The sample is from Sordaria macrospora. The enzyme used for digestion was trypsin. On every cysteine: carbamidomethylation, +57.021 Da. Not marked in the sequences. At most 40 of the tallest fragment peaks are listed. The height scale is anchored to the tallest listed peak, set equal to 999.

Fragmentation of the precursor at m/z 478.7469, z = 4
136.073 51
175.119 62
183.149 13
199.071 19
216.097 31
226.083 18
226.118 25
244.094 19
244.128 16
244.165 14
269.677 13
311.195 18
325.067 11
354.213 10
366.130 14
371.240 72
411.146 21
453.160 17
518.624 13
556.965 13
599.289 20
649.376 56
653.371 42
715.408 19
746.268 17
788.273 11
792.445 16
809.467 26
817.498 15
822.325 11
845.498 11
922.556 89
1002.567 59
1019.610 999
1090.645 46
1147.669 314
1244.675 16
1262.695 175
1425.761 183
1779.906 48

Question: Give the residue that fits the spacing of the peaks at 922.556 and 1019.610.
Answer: The spacing of 97.054 matches proline (P), whose residue mass is 97.053.

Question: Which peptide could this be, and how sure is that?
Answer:
1. NEDKYN[Deamidated]GAPLRGPQPVR (confidence 0.95)

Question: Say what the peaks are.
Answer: 136.073 = imm Y, 175.119 = y1, 216.097 = a2, 226.083 = b2-H2O, 226.118 = int(PQ), 244.094 = b2, 244.128 = int(DK), 354.213 = y3-NH3, 371.240 = y3, 518.624 = y14^3+, 556.965 = y15^3+, 649.376 = int(PLRGPQ), 653.371 = y6, 792.445 = y7-NH3, 809.467 = y7, 822.325 = b7, 922.556 = y8, 1019.610 = y9, 1090.645 = y10, 1147.669 = y11, 1262.695 = y12, 1425.761 = y13, 1779.906 = y16-H2O

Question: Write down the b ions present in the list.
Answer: b2 and b7.